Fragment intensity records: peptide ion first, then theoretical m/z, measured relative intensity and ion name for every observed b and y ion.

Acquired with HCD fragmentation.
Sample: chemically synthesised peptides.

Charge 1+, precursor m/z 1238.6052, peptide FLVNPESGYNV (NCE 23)
[261.160, 0.020] b2
[360.228, 0.010] b3
[474.271, 0.070] b4
[539.246, 0.020] y5
[571.324, 0.010] b5
[700.366, 0.200] b6
[765.341, 1.000] y7
[787.398, 0.180] b7
[844.420, 0.130] b8
[879.384, 0.440] y8
[978.453, 0.090] y9
[1007.483, 0.460] b9
[1121.526, 0.270] b10

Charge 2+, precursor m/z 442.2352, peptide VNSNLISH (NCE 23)
[156.077, 0.180] y1
[214.119, 0.420] b2
[243.109, 0.240] y2
[301.151, 0.060] b3
[335.680, 0.010] y6^2
[356.193, 0.240] y3
[392.701, 0.100] y7^2
[415.194, 0.020] b4
[469.277, 0.150] y4
[528.278, 0.040] b5
[583.320, 0.150] y5
[641.362, 0.020] b6
[670.352, 1.000] y6
[784.395, 0.530] y7

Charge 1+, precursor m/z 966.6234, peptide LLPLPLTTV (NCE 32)
[227.175, 0.150] b2
[320.182, 0.160] y3
[324.228, 0.310] b3
[437.312, 0.050] b4
[530.318, 1.000] y5
[534.365, 0.040] b5
[643.403, 0.040] y6
[647.449, 0.040] b6
[740.455, 0.290] y7

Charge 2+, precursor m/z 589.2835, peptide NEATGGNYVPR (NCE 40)
[175.119, 1.000] y1
[244.093, 0.540] b2
[272.172, 0.840] y2
[315.130, 0.190] b3
[371.240, 0.090] y3
[534.303, 0.140] y4
[648.346, 0.120] y5
[705.368, 0.150] y6
[762.389, 0.480] y7
[863.437, 0.540] y8
[934.474, 0.450] y9

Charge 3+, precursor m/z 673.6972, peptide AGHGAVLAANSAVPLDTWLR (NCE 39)
[129.066, 0.020] b2
[175.119, 0.420] y1
[266.125, 0.070] b3
[288.203, 0.280] y2
[303.672, 0.020] b7^2
[323.146, 0.050] b4
[339.190, 0.070] b8^2
[374.709, 0.050] b9^2
[394.183, 0.120] b5
[431.730, 0.030] b10^2
[450.751, 0.110] y7^2
[474.282, 0.040] y3
[475.246, 0.100] b11^2
[493.252, 0.210] b6
[575.330, 0.340] y4
[579.319, 0.020] y10^2
[606.336, 0.240] b7
[677.373, 0.370] b8
[690.357, 0.220] y5
[748.410, 0.240] b9
[803.441, 0.120] y6
[862.453, 0.060] b10
[900.494, 1.000] y7
[999.562, 0.100] y8
[1020.522, 0.030] b12
[1070.599, 0.050] y9
[1157.631, 0.020] y10

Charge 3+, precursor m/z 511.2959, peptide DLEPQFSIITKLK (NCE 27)
[147.113, 0.040] y1
[229.118, 0.310] b2
[260.197, 0.030] y2
[301.715, 0.010] y5^2
[358.161, 0.080] b3
[388.292, 0.020] y3
[401.773, 0.010] y7^2
[475.308, 0.020] y8^2
[489.340, 0.080] y4
[539.337, 0.040] y9^2
[587.863, 1.000] y10^2
[602.424, 0.090] y5
[652.385, 0.210] y11^2
[715.508, 0.050] y6
[802.540, 0.080] y7
[949.608, 0.120] y8
[1077.667, 0.020] y9

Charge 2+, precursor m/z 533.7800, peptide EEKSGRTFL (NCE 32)
[132.102, 0.050] y1
[259.092, 0.030] b2
[279.170, 0.040] y2
[394.698, 0.020] b7^2
[404.737, 0.250] y7^2
[468.233, 0.180] b8^2
[469.259, 0.050] y8^2
[536.319, 0.020] y4
[593.341, 0.280] y5
[680.373, 1.000] y6
[788.390, 0.010] b7
[808.468, 0.290] y7
[935.458, 0.020] b8
[937.510, 0.020] y8

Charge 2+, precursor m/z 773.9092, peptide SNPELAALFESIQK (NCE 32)
[147.113, 0.120] y1
[202.082, 0.420] b2
[275.171, 0.260] y2
[299.135, 0.080] b3
[388.255, 0.160] y3
[428.178, 0.260] b4
[475.287, 0.460] y4
[541.262, 0.110] b5
[604.330, 0.320] y5
[612.299, 0.100] b6
[673.372, 0.490] y12^2
[683.336, 0.090] b7
[751.398, 0.750] y6
[796.420, 0.040] b8
[864.483, 0.590] y7
[935.520, 0.880] y8
[1006.557, 1.000] y9
[1119.641, 0.630] y10
[1248.683, 0.180] y11
[1345.736, 0.240] y12

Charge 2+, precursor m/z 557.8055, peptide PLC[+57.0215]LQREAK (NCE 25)
[147.113, 0.450] y1
[211.144, 0.390] b2
[218.150, 0.740] y2
[371.175, 0.370] b3
[449.234, 0.320] b7^2
[452.737, 0.670] y7^2
[484.753, 0.430] b8^2
[503.294, 0.110] y4
[509.279, 0.590] y8^2
[631.352, 0.300] y5
[744.436, 0.280] y6
[897.461, 0.800] b7
[904.467, 1.000] y7
[968.498, 0.530] b8
[1017.551, 0.140] y8

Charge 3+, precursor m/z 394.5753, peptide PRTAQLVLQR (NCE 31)
[175.119, 0.240] y1
[208.634, 0.020] y3^2
[213.627, 0.030] b4^2
[254.161, 0.040] b2
[277.656, 0.200] b5^2
[303.178, 0.240] y2
[334.198, 0.030] b6^2
[355.209, 0.030] b3
[416.262, 1.000] y3
[426.246, 0.220] b4
[515.330, 0.600] y4
[554.305, 0.740] b5
[628.414, 0.220] y5
[667.389, 0.400] b6
[766.457, 0.030] b7

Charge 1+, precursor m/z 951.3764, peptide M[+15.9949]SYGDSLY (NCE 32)
[182.081, 0.090] y1
[235.075, 1.000] b2
[398.138, 0.910] b3
[455.159, 0.190] b4
[570.186, 0.270] b5
[657.218, 0.160] b6

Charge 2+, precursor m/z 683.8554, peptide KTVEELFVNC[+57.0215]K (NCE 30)
[147.113, 0.175] y1
[230.150, 0.270] b2
[307.143, 0.635] y2
[329.218, 0.143] b3
[421.186, 0.857] y3
[458.261, 0.127] b4
[520.255, 0.524] y4
[569.284, 0.095] y9^2
[587.304, 0.159] b5
[610.803, 0.016] b10^2
[667.323, 0.778] y5
[700.388, 0.270] b6
[780.407, 0.492] y6
[847.456, 0.365] b7
[909.450, 0.572] y7
[946.524, 0.413] b8
[1038.492, 0.794] y8
[1060.567, 0.191] b9
[1137.561, 1.000] y9
[1220.598, 0.206] b10
[1238.609, 0.968] y10

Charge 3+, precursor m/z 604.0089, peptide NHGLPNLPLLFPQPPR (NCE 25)
[185.116, 0.020] y3^2
[252.109, 0.020] b2
[297.672, 0.290] y5^2
[309.131, 0.020] b3
[317.159, 0.030] b6^2
[369.224, 0.120] y3
[371.206, 0.120] y6^2
[373.701, 0.190] b7^2
[422.227, 0.500] b8^2
[478.769, 0.280] b9^2
[497.283, 0.030] y4
[532.816, 0.350] y9^2
[535.311, 0.200] b10^2
[589.358, 0.010] y10^2
[594.336, 1.000] y5
[608.846, 0.060] b11^2
[633.310, 0.240] b6
[741.404, 0.540] y6
[746.394, 0.600] b7
[854.488, 0.320] y7
[956.531, 0.280] b9
[967.572, 0.100] y8
[1064.625, 0.230] y9
[1069.615, 0.160] b10
[1216.684, 0.070] b11

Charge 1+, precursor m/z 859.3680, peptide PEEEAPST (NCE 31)
[207.098, 0.050] y2
[227.103, 0.540] b2
[304.150, 0.630] y3
[356.145, 0.700] b3
[375.187, 0.200] y4
[485.188, 0.550] b4
[556.225, 1.000] b5
[653.278, 0.120] b6